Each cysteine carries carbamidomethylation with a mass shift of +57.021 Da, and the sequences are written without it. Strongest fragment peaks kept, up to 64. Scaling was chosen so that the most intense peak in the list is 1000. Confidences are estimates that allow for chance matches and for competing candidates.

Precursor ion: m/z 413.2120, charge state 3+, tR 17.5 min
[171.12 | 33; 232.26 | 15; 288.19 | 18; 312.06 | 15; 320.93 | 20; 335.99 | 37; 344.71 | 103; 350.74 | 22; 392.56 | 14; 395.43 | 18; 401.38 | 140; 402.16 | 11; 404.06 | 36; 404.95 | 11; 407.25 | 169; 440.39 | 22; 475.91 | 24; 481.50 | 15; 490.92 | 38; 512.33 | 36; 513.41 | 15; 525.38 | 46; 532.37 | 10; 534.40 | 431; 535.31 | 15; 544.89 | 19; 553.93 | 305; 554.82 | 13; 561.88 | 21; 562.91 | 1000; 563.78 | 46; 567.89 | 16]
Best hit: IGSTSISECKR
Confidence in the match: confident
Modifications: only the fixed ones; Calculated monoisotopic mass: 1236.6132 Da; Backbone bonds with an ion: 4 of 10; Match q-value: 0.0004; Organism: Magallana gigas; Precursor neutral mass: 1236.614 Da; Order not shown by the fragments: S5-R11
Peak labels:
171.12 → b(2)
407.25 → precursor-H2O+++
440.39 → y(7)++
490.92 → y(8)++
525.38 → y(9)-H2O++
534.40 → y(9)++
553.93 → y(10)-H2O++
562.91 → y(10)++

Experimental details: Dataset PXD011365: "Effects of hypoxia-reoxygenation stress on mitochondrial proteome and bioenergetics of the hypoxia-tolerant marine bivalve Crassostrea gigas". Source species: Magallana gigas. Experimental condition: material: gill mitochondria; extract: phosphoprotein-enriched mitochondrial proteins. Digestion of the proteins employed trypsin. The experiment used CID for fragmentation. Expect fragment mass errors of up to 0.5 m/z.